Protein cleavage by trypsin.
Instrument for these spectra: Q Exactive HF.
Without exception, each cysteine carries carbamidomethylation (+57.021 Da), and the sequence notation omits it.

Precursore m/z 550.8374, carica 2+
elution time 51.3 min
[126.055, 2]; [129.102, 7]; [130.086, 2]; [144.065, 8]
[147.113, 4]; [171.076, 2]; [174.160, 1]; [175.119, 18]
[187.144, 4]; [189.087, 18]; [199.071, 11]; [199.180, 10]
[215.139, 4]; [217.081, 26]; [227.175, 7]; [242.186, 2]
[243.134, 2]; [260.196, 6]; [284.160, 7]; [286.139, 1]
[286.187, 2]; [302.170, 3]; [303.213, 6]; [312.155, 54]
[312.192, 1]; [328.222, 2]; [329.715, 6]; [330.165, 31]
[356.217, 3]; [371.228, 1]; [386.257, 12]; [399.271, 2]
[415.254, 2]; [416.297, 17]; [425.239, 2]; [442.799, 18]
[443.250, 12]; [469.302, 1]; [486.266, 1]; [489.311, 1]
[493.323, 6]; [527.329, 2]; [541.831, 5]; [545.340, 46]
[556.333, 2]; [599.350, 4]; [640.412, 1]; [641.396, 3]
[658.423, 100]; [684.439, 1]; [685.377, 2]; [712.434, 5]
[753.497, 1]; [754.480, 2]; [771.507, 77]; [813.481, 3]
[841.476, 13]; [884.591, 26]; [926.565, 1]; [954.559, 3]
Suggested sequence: LLELSEIKR (confidence 99%)
Modifications: none | Monoisotopic mass: 1099.6601 Da | Error: +0.1 ppm | Matched intensity: 36%
What each peak is:
[126.055, 2] = ?; [129.102, 7] = ?; [130.086, 2] = ?; [144.065, 8] = ?
[147.113, 4] = ?; [171.076, 2] = ?; [174.160, 1] = ?; [175.119, 18] = y1
[187.144, 4] = ?; [189.087, 18] = ?; [199.071, 11] = ?; [199.180, 10] = a2
[215.139, 4] = ?; [217.081, 26] = ?; [227.175, 7] = b2; [242.186, 2] = ?
[243.134, 2] = ?; [260.196, 6] = ?; [284.160, 7] = ?; [286.139, 1] = ?
[286.187, 2] = y2-NH3; [302.170, 3] = ?; [303.213, 6] = y2; [312.155, 54] = int. ELS-H2O
[312.192, 1] = ?; [328.222, 2] = a3; [329.715, 6] = ?; [330.165, 31] = int. ELS
[356.217, 3] = b3; [371.228, 1] = int. EIK; [386.257, 12] = ?; [399.271, 2] = y3-NH3
[415.254, 2] = ?; [416.297, 17] = y3; [425.239, 2] = ?; [442.799, 18] = ?
[443.250, 12] = int. LELS; [469.302, 1] = b4; [486.266, 1] = ?; [489.311, 1] = ?
[493.323, 6] = ?; [527.329, 2] = y4-H2O; [541.831, 5] = precursor-H2O(2+); [545.340, 46] = y4
[556.333, 2] = b5; [599.350, 4] = ?; [640.412, 1] = ?; [641.396, 3] = ?
[658.423, 100] = ?; [684.439, 1] = ?; [685.377, 2] = b6; [712.434, 5] = ?
[753.497, 1] = ?; [754.480, 2] = ?; [771.507, 77] = ?; [813.481, 3] = ?
[841.476, 13] = ?; [884.591, 26] = ?; [926.565, 1] = ?; [954.559, 3] = ?